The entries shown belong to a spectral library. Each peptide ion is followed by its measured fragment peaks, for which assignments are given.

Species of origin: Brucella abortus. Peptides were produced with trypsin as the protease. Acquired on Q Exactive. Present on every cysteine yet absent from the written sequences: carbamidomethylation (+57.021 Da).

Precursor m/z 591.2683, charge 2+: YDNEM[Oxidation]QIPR
136.076	100	Y immonium
175.120	22	y1
207.114	4	?
211.048	12	?
233.092	13	?
239.095	4	?
251.102	15	a2
255.145	7	y2-NH3
272.172	81	y2
276.166	16	?
279.098	14	b2
385.258	7	y3
411.775	4	?
440.664	4	?
513.315	18	y4
546.750	13	?
596.351	18	y5-CH4SO
660.349	16	y5
725.399	12	y6-CH4SO
789.393	6	y6
839.435	26	y7-CH4SO
840.422	6	?
903.427	16	y7
906.497	14	?
937.449	4	?
954.472	25	?
955.461	5	?
965.432	4	?
1018.462	19	y8
1029.421	17	?
Conf.: confident

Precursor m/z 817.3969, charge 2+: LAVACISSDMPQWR
129.103	15	?
136.076	31	?
143.119	10	?
157.135	8	a2
175.120	15	y1
185.129	40	b2
187.073	10	?
210.960	38	?
232.075	9	int. AC
239.174	9	?
284.196	34	b3
310.177	9	?
331.144	10	int. VAC
586.312	39	y4
662.794	10	?
717.348	62	y5
718.364	14	?
744.320	28	?
808.353	10	?
832.381	16	y6
919.414	11	y7
1006.441	100	y8
1119.520	39	y9
1279.552	30	y10
1350.588	37	y11
1352.592	10	?
Conf.: confident

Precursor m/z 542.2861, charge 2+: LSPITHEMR
120.081	26	?
125.108	2	?
130.051	14	?
148.061	24	?
155.118	2	?
157.097	5	int. SP-CO
165.103	11	?
167.083	2	int. SP-H2O
173.129	16	a2
175.119	7	y1
183.150	48	int. PI-CO
185.092	8	int. SP
195.076	3	?
199.109	2	?
201.124	9	b2
211.145	17	int. PI
212.509	6	?
213.088	19	?
217.082	2	?
218.060	2	?
228.098	5	?
239.114	3	int. TH
241.082	14	?
245.078	6	?
255.109	2	?
259.091	20	?
267.111	2	int. HE
276.135	23	?
280.165	3	b3-H2O
286.635	6	y4++
296.127	3	?
298.176	2	b3
306.160	19	y2
312.193	6	int. PIT
314.135	2	?
316.127	2	?
328.156	2	y5-H2O++
333.158	12	?
337.159	14	y5++
342.129	13	?
355.269	3	?
374.119	3	?
393.702	6	y6++
425.169	2	?
433.219	12	y7-H2O++
435.204	10	y3
442.227	69	y7++
443.182	2	?
471.170	6	?
485.216	3	?
485.744	12	y8++
489.184	12	?
572.263	30	y4
576.231	2	?
578.290	2	?
656.286	3	y5-NH3
673.310	100	y5
786.394	30	y6
866.428	2	y7-NH3
883.449	51	y7
951.421	2	?
970.475	8	y8
Conf.: confident

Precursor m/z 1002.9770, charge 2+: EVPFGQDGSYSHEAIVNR
175.119	9	y1
201.124	11	a2
210.945	16	?
217.134	12	int. PF-CO
245.128	9	int. PF
289.163	5	y2
302.151	5	int. PFG
310.938	3	?
388.231	17	y3
430.210	9	int. PFGQ
501.314	4	y4
545.237	15	int. PFGQD
572.351	15	y5
701.393	12	y6
729.848	3	y13-NH3++
766.861	21	y14++
838.454	16	y7
840.411	3	?
840.887	4	?
871.401	3	?
879.919	9	y16-H2O++
880.414	16	y16-NH3++
888.921	100	y16++
925.482	15	y8
926.498	4	?
994.471	9	precursor-NH3++
1088.544	12	y9
1175.571	4	y10
1232.610	34	y11
1347.636	18	y12
1532.696	10	y14
1533.705	12	y14 M+1
1679.749	4	y15
1680.801	3	?
1776.842	5	y16
Conf.: confident